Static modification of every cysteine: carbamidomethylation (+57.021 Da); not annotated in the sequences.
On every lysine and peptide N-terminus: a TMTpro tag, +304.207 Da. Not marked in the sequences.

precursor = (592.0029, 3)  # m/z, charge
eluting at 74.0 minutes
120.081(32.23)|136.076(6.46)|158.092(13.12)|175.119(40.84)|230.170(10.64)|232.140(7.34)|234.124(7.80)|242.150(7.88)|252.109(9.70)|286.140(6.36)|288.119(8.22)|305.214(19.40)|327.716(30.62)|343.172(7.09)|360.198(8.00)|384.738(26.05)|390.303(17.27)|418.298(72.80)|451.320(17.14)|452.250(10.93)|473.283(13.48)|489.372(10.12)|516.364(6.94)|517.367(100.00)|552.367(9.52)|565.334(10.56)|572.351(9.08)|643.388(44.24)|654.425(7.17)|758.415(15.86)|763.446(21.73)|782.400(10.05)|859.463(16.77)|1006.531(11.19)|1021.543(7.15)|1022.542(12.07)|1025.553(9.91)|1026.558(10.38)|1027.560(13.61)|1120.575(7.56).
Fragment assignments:
| m/z | ion |
|---|---|
| 175.119 | y_1 +R |
| 232.140 | y_2 +G |
| 360.198 | y_3 +Q |
| 473.283 | y_4 +I |
| 572.351 | y_5 +V |
| 643.388 | y_6 +A |
| 758.415 | y_7 +D |
| 859.463 | y_8 +T |
| 1006.531 | y_9 +F |
| 1120.575 | y_10 +N |
| 418.298 | b_1 +L |
| 517.367 | b_2 +V |
| 654.425 | b_3 +H |
| 327.716 | b_3++ |
| 384.738 | b_4++ +N |
| 158.092 | y_1-NH3 |
| 343.172 | y_3-NH3 |
| 390.303 | a_1 |
| 489.372 | a_2 |
| 242.150 | int. IQ |
| 252.109 | int. HN |
| 286.140 | int. DAV |
| 288.119 | int. TDA |
| 120.081 | immonium F |
| 305.214 | whole tag |
Sequence: LVHNFTDAVIQGR
Est. probability: 99%
Modifications: only the fixed ones
Calculated monoisotopic mass: 1772.9858 Da
Error: +0.6 ppm
Bond coverage: 12 of 12
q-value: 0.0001
Species: Rattus norvegicus
Measured neutral mass: 1772.987 Da

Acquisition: The sample originates from Rattus norvegicus. Conditions of this sample: strain: Wistar (RjHan:WI), male; material: liver; fraction: 2. The peptides result from digestion with trypsin. Note that the data were acquired on Q Exactive HF with HCD fragmentation.